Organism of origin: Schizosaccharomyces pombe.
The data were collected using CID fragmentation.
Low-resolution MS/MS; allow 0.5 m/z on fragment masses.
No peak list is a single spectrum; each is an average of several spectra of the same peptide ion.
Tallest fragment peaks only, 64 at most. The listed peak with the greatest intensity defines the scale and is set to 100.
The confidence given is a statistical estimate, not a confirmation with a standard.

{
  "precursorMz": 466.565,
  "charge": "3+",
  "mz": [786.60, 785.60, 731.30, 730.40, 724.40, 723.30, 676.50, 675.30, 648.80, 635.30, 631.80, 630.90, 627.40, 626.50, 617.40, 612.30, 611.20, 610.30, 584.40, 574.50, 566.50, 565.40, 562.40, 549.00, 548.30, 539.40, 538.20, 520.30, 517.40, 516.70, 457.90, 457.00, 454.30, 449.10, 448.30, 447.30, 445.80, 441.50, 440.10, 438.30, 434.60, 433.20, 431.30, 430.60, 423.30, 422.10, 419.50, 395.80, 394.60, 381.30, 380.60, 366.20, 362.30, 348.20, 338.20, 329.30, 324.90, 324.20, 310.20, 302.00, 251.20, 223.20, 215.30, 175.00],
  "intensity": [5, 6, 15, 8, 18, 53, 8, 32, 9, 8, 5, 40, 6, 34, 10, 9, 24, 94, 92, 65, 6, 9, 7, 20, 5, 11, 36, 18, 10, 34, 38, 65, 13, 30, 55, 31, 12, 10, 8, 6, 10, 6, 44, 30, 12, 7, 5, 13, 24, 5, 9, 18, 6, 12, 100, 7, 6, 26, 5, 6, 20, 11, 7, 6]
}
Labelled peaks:
m/z 223.20: a2
m/z 251.20: b2
m/z 329.30: b6-H2O^2
m/z 338.20: a3 or b6^2
m/z 348.20: b3-H2O
m/z 362.30: y6^2
m/z 366.20: b3
m/z 394.60: b7^2
m/z 430.60: y7^2
m/z 447.30: y4
m/z 516.70: y9^2
m/z 520.30: b5-H2O
m/z 538.20: b5
m/z 565.40: y10-H2O^2
m/z 574.50: y10^2
m/z 610.30: y5
m/z 611.20: y5 iso1
m/z 617.40: b11-H2O^2
m/z 626.50: b11^2
m/z 630.90: y11^2
m/z 675.30: b6
m/z 723.30: y6
m/z 724.40: y6 iso1
Suggested sequence: HIDTAHIYGNEK
Certainty: secure
Calculated mass: 1396.6735 Da; Protein: Uncharacterized oxidoreductase C8E4.04 (SPBC8E4.04, O42888); Protein positions: 52-63; Organism: Schizosaccharomyces pombe; Order not fixed by the main ion series: T4-A5, G9-E11